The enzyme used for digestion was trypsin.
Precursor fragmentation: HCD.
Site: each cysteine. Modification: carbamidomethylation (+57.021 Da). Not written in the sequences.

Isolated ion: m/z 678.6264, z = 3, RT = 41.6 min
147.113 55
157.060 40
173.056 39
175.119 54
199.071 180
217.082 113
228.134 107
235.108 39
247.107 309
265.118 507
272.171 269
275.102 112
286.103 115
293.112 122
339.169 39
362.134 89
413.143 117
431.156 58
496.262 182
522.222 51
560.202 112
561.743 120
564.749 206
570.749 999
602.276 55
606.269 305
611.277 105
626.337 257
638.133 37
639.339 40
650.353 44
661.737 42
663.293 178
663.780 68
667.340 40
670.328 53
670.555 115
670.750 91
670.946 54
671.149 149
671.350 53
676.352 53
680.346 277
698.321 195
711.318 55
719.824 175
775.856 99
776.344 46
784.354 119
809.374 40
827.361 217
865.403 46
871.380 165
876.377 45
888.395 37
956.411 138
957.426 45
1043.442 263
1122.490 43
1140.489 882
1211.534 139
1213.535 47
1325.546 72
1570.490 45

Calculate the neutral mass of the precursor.
2032.857 Da, from (m/z − 1.00728) × 3.

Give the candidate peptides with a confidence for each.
{"EYSSELNAPSQ(deam)ESDSHPR": "high"}

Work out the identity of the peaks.
y1 175.12
internal SE-H2O 199.07
internal SE 217.08
internal LN 228.13
a2 265.12
y2 272.17
b2-H2O 275.10
b2 293.11
b3-H2O 362.13
y4 496.26
y9++ 522.22
y10-H2O++ 561.74
y10++ 570.75
y11++ 606.27
y5 611.28
y12++ 663.29
y6 698.32
y13-NH3++ 711.32
y13++ 719.82
y14++ 784.35
y7 827.36
y16++ 871.38
b8-H2O 876.38
y8 956.41
y9 1043.44
y10-H2O 1122.49
y10 1140.49
y11 1211.53
y12 1325.55

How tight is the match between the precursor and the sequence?
A theoretical m/z of 678.6276 puts the error at -1.8 ppm.

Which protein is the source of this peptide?
RNA-binding protein 25 (RBM25, P49756), residues 217 to 234.